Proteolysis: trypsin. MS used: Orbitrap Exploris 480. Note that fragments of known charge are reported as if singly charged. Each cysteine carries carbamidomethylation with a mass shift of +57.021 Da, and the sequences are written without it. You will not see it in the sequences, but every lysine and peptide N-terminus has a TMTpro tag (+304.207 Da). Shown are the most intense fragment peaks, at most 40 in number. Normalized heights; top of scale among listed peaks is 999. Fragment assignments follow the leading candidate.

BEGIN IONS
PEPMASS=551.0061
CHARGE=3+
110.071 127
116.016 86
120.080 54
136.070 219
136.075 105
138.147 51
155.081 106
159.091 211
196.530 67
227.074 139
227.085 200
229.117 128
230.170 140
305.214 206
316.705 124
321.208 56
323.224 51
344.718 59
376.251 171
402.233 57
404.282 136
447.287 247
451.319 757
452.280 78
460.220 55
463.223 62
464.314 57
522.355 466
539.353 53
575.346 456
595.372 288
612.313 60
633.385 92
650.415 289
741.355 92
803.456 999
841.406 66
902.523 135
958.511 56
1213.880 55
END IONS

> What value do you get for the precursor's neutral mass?
1649.996 Da, where the mass equals 3 times (m/z − 1.00728).

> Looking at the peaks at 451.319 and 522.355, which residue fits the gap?
gap=71.036; residue=alanine (A); residue mass=71.037

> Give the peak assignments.
451.32 [y1 +K], 522.36 [y2 +A], 650.42 [y3 +Q], 376.25 [b1 +A], 447.29 [b2 +A], 575.35 [b3 +Q], 803.46 [b5 +LD], 902.52 [b6 +V], 633.39 [y3-NH3], 229.12 [internal-LD], 305.21 [intact tag]

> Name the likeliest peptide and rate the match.
1. AAQLDVVQAK (confident, 99%)

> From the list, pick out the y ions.
y1, y2 and y3.